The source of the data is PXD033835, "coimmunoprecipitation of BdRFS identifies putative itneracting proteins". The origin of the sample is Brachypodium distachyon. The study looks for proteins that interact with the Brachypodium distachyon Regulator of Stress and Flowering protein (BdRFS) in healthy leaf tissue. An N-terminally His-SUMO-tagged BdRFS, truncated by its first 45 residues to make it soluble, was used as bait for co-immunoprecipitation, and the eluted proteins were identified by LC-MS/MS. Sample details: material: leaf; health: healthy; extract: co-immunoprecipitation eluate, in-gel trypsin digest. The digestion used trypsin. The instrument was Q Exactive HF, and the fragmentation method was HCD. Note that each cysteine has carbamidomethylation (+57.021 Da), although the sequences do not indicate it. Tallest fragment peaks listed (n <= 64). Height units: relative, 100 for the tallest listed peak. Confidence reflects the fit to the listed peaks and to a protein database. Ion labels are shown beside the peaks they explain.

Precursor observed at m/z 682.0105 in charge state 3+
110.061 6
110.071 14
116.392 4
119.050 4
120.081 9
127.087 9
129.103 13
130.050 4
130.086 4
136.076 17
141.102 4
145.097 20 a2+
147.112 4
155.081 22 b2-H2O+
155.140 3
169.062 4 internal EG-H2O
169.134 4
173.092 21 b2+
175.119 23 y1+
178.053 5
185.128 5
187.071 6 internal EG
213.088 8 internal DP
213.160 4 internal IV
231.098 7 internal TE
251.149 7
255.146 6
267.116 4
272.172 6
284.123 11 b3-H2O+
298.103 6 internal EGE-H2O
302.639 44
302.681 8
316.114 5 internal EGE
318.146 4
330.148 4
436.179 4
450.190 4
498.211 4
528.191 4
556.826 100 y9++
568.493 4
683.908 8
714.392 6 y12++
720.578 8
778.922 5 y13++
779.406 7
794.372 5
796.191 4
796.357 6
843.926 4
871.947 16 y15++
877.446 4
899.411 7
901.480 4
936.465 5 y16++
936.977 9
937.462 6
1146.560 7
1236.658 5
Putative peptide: ATEGEETVDPRLETIVER (probable)
PTMs: none; Chemical formula: C85H142N24O34; Monoisotopic mass: 2043.0120 Da; Bond coverage: 6 of 17; Protein: 26S proteasome non-ATPase regulatory subunit 1 homolog (LOC100828654, I1J1K3); Protein positions: 123-140; Neutral mass: 2043.010 Da